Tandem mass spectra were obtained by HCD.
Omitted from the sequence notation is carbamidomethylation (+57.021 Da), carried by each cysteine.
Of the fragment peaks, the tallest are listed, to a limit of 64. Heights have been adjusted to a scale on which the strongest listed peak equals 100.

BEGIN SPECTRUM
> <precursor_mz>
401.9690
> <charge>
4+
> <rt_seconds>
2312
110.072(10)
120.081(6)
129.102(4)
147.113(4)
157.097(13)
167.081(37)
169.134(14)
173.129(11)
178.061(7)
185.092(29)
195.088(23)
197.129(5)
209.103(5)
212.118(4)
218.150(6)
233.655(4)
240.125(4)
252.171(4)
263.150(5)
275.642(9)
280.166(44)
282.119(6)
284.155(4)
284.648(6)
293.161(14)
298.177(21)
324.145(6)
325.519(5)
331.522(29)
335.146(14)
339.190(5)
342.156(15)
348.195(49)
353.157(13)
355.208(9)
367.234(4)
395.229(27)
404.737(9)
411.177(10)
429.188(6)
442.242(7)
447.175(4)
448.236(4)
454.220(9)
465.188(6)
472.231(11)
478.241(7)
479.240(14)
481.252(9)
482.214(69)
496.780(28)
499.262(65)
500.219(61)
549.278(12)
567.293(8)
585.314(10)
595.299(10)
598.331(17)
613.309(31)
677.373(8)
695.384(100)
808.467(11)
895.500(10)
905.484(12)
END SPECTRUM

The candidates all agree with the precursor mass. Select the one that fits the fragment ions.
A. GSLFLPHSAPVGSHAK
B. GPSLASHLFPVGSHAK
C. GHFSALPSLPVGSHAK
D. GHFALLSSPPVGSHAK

C = GHFSALPSLPVGSHAK. A count of matched b and y ions gives 8 for A, 8 for B, 17 for C and 10 for D.

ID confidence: very strong
Fragment assignments: imm(H) at 110.07; imm(F) at 120.08; y1-H2O at 129.10; y1 at 147.11; internal VG at 157.10; internal PS-H2O at 167.08; internal PV-CO at 169.13; internal PS at 185.09; b2 at 195.09; internal PV at 197.13; internal HA at 209.10; y2 at 218.15; internal LPS-H2O at 280.17; internal GSH at 282.12; internal LPS at 298.18; b3-H2O at 324.15; y10+++ at 331.52; y7-H2O++ at 339.19; b3 at 342.16; y7++ at 348.20; internal GSHA at 353.16; y3 at 355.21; internal LPVG at 367.23; internal PSLP at 395.23; y8++ at 404.74; b4-H2O at 411.18; b4 at 429.19; y4 at 442.24; internal PVGSH at 478.24; y5-H2O at 481.25; b5-H2O at 482.21; y10++ at 496.78; y5 at 499.26; internal PVGSHA at 549.28; a6 at 585.31; b6-H2O at 595.30; y6 at 598.33; b6 at 613.31; y7-H2O at 677.37; y7 at 695.38; y8 at 808.47; y9 at 895.50